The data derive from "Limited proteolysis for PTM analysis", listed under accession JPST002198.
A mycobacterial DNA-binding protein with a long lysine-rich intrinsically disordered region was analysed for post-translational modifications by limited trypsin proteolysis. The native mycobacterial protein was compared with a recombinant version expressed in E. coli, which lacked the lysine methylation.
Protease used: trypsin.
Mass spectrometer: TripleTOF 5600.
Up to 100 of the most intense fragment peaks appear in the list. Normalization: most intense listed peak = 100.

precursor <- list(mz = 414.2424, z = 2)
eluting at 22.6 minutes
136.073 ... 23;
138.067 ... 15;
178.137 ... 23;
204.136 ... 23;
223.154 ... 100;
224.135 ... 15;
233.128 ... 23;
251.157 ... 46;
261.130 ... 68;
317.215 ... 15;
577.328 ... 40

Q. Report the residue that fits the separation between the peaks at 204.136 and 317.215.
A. Peak-to-peak difference 113.079; matches leucine or isoleucine (L/I), residue mass 113.084.

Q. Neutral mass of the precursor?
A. It comes to 826.470 Da, via (m/z − 1.00728) × 2.

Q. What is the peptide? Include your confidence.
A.
#1 HLPYIGK	very likely, 95%

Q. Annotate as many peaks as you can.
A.
m/z 136.07: imm(Y)
m/z 204.14: y2
m/z 223.15: a2
m/z 317.22: y3
m/z 577.33: y5